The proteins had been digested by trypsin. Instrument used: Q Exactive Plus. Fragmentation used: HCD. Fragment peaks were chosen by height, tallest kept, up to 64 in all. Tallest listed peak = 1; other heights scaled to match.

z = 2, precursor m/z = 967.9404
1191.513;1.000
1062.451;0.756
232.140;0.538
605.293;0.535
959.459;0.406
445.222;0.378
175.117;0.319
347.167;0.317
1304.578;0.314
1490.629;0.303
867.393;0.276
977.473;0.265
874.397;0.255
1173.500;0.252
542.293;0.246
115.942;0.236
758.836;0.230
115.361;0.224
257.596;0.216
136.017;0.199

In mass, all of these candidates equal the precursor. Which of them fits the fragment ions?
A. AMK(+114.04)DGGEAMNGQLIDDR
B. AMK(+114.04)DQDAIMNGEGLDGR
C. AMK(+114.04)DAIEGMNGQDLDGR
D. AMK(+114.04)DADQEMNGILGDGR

AMK(+114.04)DAIEGMNGQDLDGR, labeled C.

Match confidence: 0.99
Peak identities:
175.117  y1+
232.140  y2+
347.167  y3+
445.222  b3+
542.293  int K(+114.04)DAI
874.397  y8+
1062.451  y10+
1173.500  y11-H2O+
1191.513  y11+
1304.578  y12+
1490.629  y14+